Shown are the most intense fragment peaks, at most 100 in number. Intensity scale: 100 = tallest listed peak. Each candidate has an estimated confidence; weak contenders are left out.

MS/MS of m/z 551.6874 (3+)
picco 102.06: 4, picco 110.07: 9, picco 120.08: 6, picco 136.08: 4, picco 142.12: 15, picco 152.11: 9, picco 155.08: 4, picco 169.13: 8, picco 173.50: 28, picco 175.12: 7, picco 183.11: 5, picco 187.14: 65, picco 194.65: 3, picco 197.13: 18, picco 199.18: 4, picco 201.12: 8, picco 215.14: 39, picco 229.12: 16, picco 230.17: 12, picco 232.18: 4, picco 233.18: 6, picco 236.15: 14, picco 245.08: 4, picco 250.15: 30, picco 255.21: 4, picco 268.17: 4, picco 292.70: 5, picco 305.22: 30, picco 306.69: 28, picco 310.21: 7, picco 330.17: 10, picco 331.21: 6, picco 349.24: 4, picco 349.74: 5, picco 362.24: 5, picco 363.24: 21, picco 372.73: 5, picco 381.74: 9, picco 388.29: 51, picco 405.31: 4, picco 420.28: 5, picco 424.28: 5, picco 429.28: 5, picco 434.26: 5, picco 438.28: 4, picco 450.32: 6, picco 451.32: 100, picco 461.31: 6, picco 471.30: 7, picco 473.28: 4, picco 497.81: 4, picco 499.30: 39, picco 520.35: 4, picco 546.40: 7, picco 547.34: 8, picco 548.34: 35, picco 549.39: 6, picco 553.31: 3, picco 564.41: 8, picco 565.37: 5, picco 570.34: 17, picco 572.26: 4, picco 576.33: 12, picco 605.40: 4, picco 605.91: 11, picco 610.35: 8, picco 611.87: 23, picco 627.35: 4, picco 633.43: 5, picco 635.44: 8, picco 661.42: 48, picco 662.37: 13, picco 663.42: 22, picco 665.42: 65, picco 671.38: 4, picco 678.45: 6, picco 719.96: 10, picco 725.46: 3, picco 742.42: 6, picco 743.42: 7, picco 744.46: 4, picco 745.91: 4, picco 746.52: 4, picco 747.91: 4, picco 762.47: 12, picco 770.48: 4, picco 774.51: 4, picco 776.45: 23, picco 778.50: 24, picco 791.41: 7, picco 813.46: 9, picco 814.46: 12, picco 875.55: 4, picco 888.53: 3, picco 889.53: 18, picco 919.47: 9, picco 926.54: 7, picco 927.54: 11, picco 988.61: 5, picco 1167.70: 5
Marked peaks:
| m/z | ion |
|---|---|
| 451.32 | y1 |
| 187.14 | a2 |
| 665.42 | y3 |
| 661.42 | internal LDK[+304.2071] |
| 215.14 | b2 |
| 305.22 | whole tag |
| 778.50 | y4 |
| 776.45 | internal DK[+304.2071]LD |
| 663.42 | y6^2 |
| 197.13 | b2-H2O |
| 762.47 | internal TLDK[+304.2071] |
| 605.91 | y5^2 |
| 719.96 | y7^2 |
| 330.17 | internal TLD |
| 310.21 | b3-H2O |
| 429.28 | b5-H2O^2 |
| 875.55 | b5 |
| 774.51 | internal LDK[+304.2071]L |
| 438.28 | b5^2 |
| 770.48 | y8^2 |
Likeliest peptide: LTLDK[+304.2071]LDVK[+304.2071]
Est. probability: 99%
PTMs: a TMTpro tag on K5 and a TMTpro tag on K9
Formula: C63[13C]14H135N13[15N]4O21
Monoisotopic mass: 1652.0370 Da
Precursor mass error: +2.1 ppm
Matched intensity: 41%
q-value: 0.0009
Protein: Phosphoglycerate kinase 1 (Pgk1, P09411)
Species: Mus musculus
Observed mass: 1652.040 Da

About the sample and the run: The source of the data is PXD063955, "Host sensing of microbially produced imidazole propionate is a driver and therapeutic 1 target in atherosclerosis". The sample material stems from Mus musculus. The digestion used trypsin. Mass spectrometer: Orbitrap Fusion. Fragmentation method: HCD.